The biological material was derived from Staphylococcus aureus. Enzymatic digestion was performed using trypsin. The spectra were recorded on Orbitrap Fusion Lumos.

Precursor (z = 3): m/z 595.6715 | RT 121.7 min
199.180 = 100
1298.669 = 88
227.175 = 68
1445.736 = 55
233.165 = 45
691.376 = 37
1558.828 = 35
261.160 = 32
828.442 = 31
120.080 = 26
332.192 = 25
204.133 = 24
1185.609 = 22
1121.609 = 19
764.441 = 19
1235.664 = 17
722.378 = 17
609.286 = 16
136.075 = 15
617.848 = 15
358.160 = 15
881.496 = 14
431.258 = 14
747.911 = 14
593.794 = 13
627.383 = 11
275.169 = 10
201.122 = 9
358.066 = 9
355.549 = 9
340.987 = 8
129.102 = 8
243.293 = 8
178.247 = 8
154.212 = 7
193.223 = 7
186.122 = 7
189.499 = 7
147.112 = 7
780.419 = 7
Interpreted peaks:
147.112: y1 +K
204.133: y2 +G
275.169: y3 +A
332.192: y4 +G
431.258: y5 +V
691.376: y7 +M(+15.99)L
828.442: y8 +H
1185.609: y11 +DEI
1298.669: y12 +I
1445.736: y13 +F
1558.828: y14 +L
227.175: b2 +II
129.102: y1-H2O
186.122: y2-H2O
627.383: y7-CH4SO
764.441: y8-CH4SO
199.180: a2
233.165: int LF-CO
261.160: int LF
358.160: int IDE
120.080: Imm-F
ID: IILFIDEIHM(+15.99)LVGAGK (99%)
Modified residues: oxidation on M10
Explained intensity: 75%
Protein's organism: Staphylococcus aureus
Stretches of unproven order: D6-I8, M10-L11